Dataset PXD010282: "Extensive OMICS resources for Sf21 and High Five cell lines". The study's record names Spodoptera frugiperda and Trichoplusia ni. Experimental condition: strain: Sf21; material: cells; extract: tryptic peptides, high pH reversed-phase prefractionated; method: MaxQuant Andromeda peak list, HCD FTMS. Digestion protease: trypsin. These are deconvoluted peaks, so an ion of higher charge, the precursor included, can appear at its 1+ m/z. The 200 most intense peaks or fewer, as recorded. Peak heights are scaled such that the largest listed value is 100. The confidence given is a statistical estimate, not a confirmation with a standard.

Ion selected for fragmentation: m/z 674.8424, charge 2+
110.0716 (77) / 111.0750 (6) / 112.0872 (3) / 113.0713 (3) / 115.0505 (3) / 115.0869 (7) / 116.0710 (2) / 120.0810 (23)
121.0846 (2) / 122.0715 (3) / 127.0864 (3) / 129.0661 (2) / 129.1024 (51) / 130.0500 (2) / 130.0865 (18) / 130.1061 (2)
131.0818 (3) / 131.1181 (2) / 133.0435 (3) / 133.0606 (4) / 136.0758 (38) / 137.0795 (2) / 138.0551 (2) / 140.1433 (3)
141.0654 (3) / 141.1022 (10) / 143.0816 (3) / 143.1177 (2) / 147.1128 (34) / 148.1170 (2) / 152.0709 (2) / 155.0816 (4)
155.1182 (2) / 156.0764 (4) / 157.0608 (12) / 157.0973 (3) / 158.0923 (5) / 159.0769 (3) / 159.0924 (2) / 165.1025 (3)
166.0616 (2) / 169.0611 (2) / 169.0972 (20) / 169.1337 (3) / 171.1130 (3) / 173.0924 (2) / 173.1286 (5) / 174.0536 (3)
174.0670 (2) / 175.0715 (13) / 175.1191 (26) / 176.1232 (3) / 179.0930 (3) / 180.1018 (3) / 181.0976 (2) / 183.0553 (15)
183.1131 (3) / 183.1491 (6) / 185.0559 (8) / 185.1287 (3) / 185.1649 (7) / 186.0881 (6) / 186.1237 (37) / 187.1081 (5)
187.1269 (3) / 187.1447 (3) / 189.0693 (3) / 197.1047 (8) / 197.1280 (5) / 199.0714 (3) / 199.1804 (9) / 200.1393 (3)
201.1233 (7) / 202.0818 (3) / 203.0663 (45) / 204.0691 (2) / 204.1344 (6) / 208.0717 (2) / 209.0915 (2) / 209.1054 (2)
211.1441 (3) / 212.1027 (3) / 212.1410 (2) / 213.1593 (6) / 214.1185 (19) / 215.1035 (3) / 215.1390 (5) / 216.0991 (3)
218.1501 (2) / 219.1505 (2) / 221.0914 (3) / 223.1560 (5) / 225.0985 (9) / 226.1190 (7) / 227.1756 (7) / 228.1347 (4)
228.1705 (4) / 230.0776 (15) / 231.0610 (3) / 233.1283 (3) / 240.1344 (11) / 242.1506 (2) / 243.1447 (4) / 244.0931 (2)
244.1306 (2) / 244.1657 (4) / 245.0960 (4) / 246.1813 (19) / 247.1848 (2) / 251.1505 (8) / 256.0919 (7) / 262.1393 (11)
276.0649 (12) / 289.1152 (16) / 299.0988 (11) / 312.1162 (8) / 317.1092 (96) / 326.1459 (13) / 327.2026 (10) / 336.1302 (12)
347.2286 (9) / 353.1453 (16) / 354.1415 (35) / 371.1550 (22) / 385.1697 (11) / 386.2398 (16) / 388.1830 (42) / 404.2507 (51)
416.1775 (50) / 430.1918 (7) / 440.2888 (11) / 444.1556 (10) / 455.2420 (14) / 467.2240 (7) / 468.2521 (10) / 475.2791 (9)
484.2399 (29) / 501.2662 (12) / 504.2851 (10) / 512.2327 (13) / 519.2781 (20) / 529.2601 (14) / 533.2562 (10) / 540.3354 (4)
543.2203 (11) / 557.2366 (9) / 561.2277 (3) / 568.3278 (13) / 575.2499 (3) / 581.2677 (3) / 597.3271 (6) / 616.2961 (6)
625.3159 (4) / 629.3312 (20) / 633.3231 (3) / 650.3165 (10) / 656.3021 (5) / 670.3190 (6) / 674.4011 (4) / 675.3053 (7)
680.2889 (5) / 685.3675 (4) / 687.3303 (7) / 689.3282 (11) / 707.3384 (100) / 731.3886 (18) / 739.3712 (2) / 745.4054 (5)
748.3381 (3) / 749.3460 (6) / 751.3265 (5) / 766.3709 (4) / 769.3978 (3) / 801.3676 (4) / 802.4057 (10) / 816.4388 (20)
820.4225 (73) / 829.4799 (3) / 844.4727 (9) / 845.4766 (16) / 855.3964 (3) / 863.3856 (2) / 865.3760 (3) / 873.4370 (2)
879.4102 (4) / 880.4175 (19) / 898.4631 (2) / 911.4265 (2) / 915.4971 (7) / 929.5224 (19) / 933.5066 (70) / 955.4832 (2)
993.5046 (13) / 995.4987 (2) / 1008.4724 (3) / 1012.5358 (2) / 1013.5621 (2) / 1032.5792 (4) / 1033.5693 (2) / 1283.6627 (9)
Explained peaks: 147.1128 y1+ +K; 246.1813 y2+ +V; 347.2286 y3+ +T; 404.2507 y4+ +G; 519.2781 y5+ +D; 650.3165 y6+ +M; 707.3384 y7+ +G; 820.4225 y8+ +L; 933.5066 y9+ +L; 1032.5792 y10+ +V; 203.0663 b2+ +SD; 317.1092 b3+ +N; 416.1775 b4+ +V; 529.2601 b5+ +L; 129.1024 y1-H2O+; 130.0865 y1-NH3+; 228.1705 y2-H2O+; 386.2398 y4-H2O+; 501.2662 y5-H2O+; 689.3282 y7-H2O+; 802.4057 y8-H2O+; 915.4971 y9-H2O+; 185.0559 b2-H2O+; 299.0988 b3-H2O+; 512.2327 b5-NH3+; 625.3159 b6-NH3+; 175.0715 a2+; 289.1152 a3+; 388.1830 a4+; 131.0818 internal GT-CO; 141.0654 internal GT-H2O; 143.1177 internal LG-CO; 159.0769 internal GT; 171.1130 internal LG; 173.1286 internal TV-CO; 183.1131 internal TV-H2O; 185.1649 internal VL-CO; 186.1237 internal NV-CO; 189.0693 internal GM; 199.1804 internal LL-CO; 201.1233 internal TV; 202.0818 internal DN-CO; 213.1593 internal VL; 214.1185 internal NV; 227.1756 internal LL; 230.0776 internal DN; 327.2026 internal NVL; 440.2888 internal NVLL; 130.1061 y1-H2O+ M+1; 148.1170 y1+ M+1; 187.1269 internal NV-CO M+1; 204.0691 b2+ M+1; 247.1848 y2+ M+1
Candidate: SDNVLLGMDGTVK, probability 99%
Modified residues: none
Monoisotopic mass: 1347.6704 Da
Matched intensity: 49%
Source protein: non-specific serine/threonine protein kinase (LOC118281939, A0A2H1WZB5)
Residues: 346-358
Measured neutral mass: 1347.670 Da
Stretches of unproven order: S1-D2